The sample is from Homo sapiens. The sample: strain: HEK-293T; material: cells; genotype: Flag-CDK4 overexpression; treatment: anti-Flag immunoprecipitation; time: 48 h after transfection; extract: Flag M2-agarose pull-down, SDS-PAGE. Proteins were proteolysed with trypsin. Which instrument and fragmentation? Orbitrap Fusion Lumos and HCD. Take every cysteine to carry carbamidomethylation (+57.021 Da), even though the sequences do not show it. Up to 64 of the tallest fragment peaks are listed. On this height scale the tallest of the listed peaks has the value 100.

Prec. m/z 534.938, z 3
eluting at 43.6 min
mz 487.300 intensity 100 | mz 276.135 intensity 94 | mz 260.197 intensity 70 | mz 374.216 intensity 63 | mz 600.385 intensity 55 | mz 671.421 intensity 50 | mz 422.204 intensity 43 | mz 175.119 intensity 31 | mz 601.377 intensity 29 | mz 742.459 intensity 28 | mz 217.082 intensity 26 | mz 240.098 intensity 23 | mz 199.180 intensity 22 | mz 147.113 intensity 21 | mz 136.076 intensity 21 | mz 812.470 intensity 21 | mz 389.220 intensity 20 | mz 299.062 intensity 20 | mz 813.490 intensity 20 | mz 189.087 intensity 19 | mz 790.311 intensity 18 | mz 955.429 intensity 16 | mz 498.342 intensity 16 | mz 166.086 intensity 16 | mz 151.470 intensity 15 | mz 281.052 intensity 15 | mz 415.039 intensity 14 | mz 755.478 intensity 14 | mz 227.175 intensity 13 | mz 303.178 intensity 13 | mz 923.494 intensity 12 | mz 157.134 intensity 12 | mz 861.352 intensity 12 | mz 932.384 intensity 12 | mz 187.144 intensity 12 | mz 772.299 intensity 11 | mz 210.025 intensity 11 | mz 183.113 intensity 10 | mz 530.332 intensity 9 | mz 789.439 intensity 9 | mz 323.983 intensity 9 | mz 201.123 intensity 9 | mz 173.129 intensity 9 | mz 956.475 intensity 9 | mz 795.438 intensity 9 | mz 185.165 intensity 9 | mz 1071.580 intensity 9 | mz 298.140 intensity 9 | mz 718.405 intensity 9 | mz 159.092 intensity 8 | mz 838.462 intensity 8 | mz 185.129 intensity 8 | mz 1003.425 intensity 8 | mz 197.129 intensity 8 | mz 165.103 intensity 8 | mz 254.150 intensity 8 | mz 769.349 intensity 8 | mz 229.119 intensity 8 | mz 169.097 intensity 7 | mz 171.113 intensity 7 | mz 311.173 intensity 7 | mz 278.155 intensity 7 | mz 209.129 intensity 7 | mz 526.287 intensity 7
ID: SESEVEEAAAIIAQR
P(correct): 99%
Modified residues: none
Monoisotopic mass: 1601.7897 Da
Intensity explained: 38%
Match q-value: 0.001
Source protein: Drebrin (DBN1, Q16643)
Residues: 272-286
Species: Homo sapiens
Order not fixed by the main ion series: S1-E2, S3-V5
Peaks accounted for: 487.300 -> y(4), 374.216 -> y(3), 600.385 -> y(5), 671.421 -> y(6), 175.119 -> y(1), 742.459 -> y(7), 217.082 -> b(2), 813.490 -> y(8), 189.087 -> a(2), 790.311 -> b(7), 303.178 -> y(2), 861.352 -> b(8), 932.384 -> b(9), 772.299 -> b(7)-H2O, 1071.580 -> y(10), 1003.425 -> b(10)